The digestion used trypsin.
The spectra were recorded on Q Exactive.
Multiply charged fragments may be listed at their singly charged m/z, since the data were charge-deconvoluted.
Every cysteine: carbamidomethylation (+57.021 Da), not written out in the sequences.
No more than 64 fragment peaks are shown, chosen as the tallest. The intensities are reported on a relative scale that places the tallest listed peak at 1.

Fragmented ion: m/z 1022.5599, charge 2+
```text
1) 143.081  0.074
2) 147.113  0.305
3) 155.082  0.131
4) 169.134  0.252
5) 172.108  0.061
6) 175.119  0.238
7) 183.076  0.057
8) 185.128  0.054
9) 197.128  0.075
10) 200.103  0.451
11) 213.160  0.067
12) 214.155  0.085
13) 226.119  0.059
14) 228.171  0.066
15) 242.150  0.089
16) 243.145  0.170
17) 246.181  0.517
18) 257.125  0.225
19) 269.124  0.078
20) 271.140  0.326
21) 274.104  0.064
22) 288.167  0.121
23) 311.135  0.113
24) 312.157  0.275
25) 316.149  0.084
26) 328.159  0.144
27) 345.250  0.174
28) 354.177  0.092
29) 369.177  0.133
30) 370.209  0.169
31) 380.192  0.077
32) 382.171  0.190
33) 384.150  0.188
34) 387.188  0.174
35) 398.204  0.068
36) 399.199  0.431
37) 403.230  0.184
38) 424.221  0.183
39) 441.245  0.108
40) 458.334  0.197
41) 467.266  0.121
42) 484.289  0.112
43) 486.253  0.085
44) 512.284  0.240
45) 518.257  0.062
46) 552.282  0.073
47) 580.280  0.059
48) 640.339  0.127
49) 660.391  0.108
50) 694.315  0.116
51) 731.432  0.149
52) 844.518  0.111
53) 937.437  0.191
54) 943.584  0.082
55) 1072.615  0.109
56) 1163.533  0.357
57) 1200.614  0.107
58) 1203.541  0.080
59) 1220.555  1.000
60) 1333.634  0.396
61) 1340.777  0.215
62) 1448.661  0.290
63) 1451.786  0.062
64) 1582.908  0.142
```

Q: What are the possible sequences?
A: AAGAQIQGM[Oxidation]KEVLASDLVVK (firm)

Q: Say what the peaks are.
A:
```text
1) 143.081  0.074 b2
2) 147.113  0.305 y1
3) 155.082  0.131 unassigned
4) 169.134  0.252 unassigned
5) 172.108  0.061 a3
6) 175.119  0.238 unassigned
7) 183.076  0.057 unassigned
8) 185.128  0.054 unassigned
9) 197.128  0.075 unassigned
10) 200.103  0.451 b3
11) 213.160  0.067 unassigned
12) 214.155  0.085 unassigned
13) 226.119  0.059 unassigned
14) 228.171  0.066 y2-H2O
15) 242.150  0.089 unassigned
16) 243.145  0.170 a4
17) 246.181  0.517 y2
18) 257.125  0.225 GAQ internal
19) 269.124  0.078 unassigned
20) 271.140  0.326 b4
21) 274.104  0.064 ASD internal
22) 288.167  0.121 unassigned
23) 311.135  0.113 unassigned
24) 312.157  0.275 unassigned
25) 316.149  0.084 SDL internal
26) 328.159  0.144 AGAQ internal
27) 345.250  0.174 y3
28) 354.177  0.092 unassigned
29) 369.177  0.133 unassigned
30) 370.209  0.169 QIQ internal
31) 380.192  0.077 unassigned
32) 382.171  0.190 b5-NH3
33) 384.150  0.188 unassigned
34) 387.188  0.174 LASD internal
35) 398.204  0.068 unassigned
36) 399.199  0.431 b5
37) 403.230  0.184 unassigned
38) 424.221  0.183 unassigned
39) 441.245  0.108 AQIQ internal
40) 458.334  0.197 y4
41) 467.266  0.121 unassigned
42) 484.289  0.112 a6
43) 486.253  0.085 unassigned
44) 512.284  0.240 b6
45) 518.257  0.062 unassigned
46) 552.282  0.073 unassigned
47) 580.280  0.059 unassigned
48) 640.339  0.127 b7
49) 660.391  0.108 y6
50) 694.315  0.116 unassigned
51) 731.432  0.149 y7
52) 844.518  0.111 y8
53) 937.437  0.191 unassigned
54) 943.584  0.082 y9
55) 1072.615  0.109 unassigned
56) 1163.533  0.357 unassigned
57) 1200.614  0.107 b12
58) 1203.541  0.080 unassigned
59) 1220.555  1.000 unassigned
60) 1333.634  0.396 unassigned
61) 1340.777  0.215 y13-CH4SO
62) 1448.661  0.290 unassigned
63) 1451.786  0.062 unassigned
64) 1582.908  0.142 unassigned
```

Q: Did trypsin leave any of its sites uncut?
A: The number of missed sites is 1: after K10.

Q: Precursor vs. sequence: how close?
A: Calculated m/z 1022.5590 implies an error of +0.9 ppm.

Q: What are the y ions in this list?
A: y1, y2, y3, y4, y6, y7, y8 and y9.

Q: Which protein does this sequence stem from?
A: NAD(P) transhydrogenase, mitochondrial (Nnt, Q61941), residues 108 to 127; number of other genes with the same peptide: 1.